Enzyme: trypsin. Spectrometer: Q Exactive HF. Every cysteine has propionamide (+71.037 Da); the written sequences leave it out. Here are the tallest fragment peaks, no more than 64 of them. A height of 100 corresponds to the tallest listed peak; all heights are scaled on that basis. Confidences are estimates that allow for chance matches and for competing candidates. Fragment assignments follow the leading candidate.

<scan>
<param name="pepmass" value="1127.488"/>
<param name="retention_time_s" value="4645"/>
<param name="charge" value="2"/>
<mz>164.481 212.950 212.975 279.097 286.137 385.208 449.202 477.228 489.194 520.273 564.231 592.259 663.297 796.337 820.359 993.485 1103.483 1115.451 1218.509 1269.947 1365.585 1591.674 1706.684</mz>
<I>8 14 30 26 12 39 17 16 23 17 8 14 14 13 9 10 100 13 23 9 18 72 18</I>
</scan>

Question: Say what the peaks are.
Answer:
477.228  y5
592.259  y6 +D
820.359  y8 +DL
1103.483  y11 +PAD
1218.509  y12 +D
1365.585  y13 +F
1591.674  y15 +PE
796.337  y15 2+
1706.684  y16 +D
279.097  b2 +YD
449.202  b4 +LG
663.297  b6 +VD
286.137  int. DLG
385.208  int. DLGV
489.194  int. DPEF

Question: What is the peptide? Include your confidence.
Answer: YDLGVDPEFDPADDLDGGTDK
Probability correct: 99%

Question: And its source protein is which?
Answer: Harmonin (USH1C, F1MIQ5), residues 404 to 424.

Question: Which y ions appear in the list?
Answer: y5, y6, y8, y11, y12, y13, y15 and y16.

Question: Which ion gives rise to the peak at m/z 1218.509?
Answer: That peak, m/z 1218.509, is y12: the last 12 residues (DPADDLDGGTDK), charge 1+.